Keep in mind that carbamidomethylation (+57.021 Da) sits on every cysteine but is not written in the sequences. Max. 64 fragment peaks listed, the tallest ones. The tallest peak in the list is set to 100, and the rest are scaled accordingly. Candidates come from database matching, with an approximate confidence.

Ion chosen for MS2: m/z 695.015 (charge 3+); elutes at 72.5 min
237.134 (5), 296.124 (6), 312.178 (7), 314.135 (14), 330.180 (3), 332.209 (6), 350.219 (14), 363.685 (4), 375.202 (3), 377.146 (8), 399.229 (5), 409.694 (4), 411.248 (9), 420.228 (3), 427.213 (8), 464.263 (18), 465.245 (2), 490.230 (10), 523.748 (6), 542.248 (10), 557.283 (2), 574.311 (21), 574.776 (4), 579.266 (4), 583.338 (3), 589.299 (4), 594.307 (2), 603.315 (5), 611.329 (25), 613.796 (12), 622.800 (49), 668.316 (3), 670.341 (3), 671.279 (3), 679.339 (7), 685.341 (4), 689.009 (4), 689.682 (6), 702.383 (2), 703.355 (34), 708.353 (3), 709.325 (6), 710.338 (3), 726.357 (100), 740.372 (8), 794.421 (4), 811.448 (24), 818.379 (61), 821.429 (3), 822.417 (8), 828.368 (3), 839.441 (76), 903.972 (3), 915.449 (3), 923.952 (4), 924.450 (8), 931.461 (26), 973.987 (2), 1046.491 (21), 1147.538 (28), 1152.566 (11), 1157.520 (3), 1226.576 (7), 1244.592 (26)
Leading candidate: HVINFDLPTDIDEYVHR, 0.99
Molecular formula: C94H139N25O29; Intensity explained: 90%; Bond coverage: 14 of 16; Measured neutral mass: 2082.023 Da
Labelled peaks:
237.134 5 b2
296.124 6 internal PTD-H2O
312.178 7 y2
314.135 14 internal PTD
330.180 3 ?
332.209 6 b3-H2O
350.219 14 b3
363.685 4 b6++
375.202 3 internal INF
377.146 8 internal NFD
399.229 5 ?
409.694 4 y6++
411.248 9 y3
420.228 3 b7++
427.213 8 ?
464.263 18 b4
465.245 2 ?
490.230 10 internal INFD
523.748 6 y8++
542.248 10 internal PTDID
557.283 2 y4-NH3
574.311 21 y4
574.776 4 ?
579.266 4 ?
583.338 3 a5
589.299 4 ?
594.307 2 b5-NH3
603.315 5 ?
611.329 25 b5
613.796 12 y10-H2O++
622.800 49 y10++
668.316 3 ?
670.341 3 y11-H2O++
671.279 3 ?
679.339 7 y11++
685.341 4 y5-H2O
689.009 4 precursor-H2O+++
689.682 6 ?
702.383 2 ?
703.355 34 y5
708.353 3 b6-H2O
709.325 6 b6-NH3
710.338 3 ?
726.357 100 b6
740.372 8 ?
794.421 4 ?
811.448 24 a7
818.379 61 y6
821.429 3 b7-H2O
822.417 8 b7-NH3
828.368 3 ?
839.441 76 b7
903.972 3 ?
915.449 3 y15-NH3++
923.952 4 y15++
924.450 8 y15++ isotope
931.461 26 y7
973.987 2 ?
1046.491 21 y8
1147.538 28 y9
1152.566 11 b10
1157.520 3 ?
1226.576 7 y10-H2O
1244.592 26 y10

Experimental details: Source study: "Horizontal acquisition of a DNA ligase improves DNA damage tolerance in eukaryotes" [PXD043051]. Species sampled: Adineta vaga. Sample conditions: material: whole animal soluble protein extract. The protease used was trypsin. The spectra were recorded on timsTOF Pro.